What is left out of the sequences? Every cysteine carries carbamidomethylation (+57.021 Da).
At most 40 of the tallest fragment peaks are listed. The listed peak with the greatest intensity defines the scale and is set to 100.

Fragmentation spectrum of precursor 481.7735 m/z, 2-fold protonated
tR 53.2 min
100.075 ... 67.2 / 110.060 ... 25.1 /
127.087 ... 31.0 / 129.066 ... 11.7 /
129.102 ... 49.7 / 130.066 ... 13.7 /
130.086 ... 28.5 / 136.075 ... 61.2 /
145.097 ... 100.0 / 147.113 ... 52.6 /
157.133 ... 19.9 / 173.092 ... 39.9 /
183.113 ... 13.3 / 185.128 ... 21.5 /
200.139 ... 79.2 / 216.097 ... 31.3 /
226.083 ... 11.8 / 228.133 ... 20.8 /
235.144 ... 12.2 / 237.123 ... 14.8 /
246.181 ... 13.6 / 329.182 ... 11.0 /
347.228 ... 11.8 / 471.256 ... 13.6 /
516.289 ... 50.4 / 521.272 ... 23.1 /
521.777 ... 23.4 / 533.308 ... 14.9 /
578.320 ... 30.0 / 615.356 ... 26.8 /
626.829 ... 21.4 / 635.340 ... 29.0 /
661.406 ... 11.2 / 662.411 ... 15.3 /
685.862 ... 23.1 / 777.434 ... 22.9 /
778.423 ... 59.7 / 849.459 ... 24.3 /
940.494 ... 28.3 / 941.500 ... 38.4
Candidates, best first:
1) IAYVGIGNR, probability 99%
Modified residues: none; Precursor mass error: -2.1 ppm; Intensity explained: 24%; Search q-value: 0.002; Observed mass: 961.532 Da; Order taken from the database: G5-R9
Fragment annotation: immonium Y = 136.075, y7 = 778.423, y5 = 516.289, y6 = 615.356, y8 = 849.459, b2 = 185.128, int GIG = 228.133, a2 = 157.133

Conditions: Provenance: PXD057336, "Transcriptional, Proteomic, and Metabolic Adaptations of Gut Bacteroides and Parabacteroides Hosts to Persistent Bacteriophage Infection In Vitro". Enzyme: trypsin. Instrument: Orbitrap Exploris 480; fragmentation: HCD.